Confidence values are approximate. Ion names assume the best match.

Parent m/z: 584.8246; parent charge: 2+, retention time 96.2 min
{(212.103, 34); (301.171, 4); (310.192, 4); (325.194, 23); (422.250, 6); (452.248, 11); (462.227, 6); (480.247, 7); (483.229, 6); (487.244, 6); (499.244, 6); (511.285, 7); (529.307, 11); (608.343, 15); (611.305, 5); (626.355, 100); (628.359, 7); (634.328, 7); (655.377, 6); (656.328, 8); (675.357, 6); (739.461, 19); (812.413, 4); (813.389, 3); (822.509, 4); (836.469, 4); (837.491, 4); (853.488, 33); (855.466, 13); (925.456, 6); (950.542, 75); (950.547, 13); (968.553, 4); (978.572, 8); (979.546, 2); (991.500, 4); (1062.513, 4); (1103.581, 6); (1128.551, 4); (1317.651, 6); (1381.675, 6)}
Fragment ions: 529.307 (y5+), 626.355 (y6+), 853.488 (y8+), 950.542 (y9+), 511.285 (y5-H2O+), 608.343 (y6-H2O+), 212.103 (internal PN), 480.247 (internal PPDGI)
Top hit: AFPNLPPDGIK
Estimated probability: 90%
PTMs: none
Calculated monoisotopic mass: 1167.6288 Da
Error: +5.0 ppm
Matched intensity: 56%
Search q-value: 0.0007
Measured neutral mass: 1167.635 Da

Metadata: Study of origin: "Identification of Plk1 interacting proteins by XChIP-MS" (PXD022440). Species: Xenopus laevis. The study asks which chromatin-bound and nuclear proteins interact with Polo-like kinase 1 during unperturbed DNA replication in Xenopus egg extracts. Sperm nuclei replicated in extract for 15 or 60 minutes were cross-linked, their chromatin was sheared, and it was immunoprecipitated with anti-Plk1 or pre-immune control serum before shotgun proteomics. Experimental condition: material: chromatin immunoprecipitate from sperm nuclei replicated in egg extract; extract: formaldehyde cross-linked chromatin immunoprecipitation, in-gel tryptic digest. Enzymatic digestion was performed using trypsin. The mass spectrometer was TripleTOF 4600.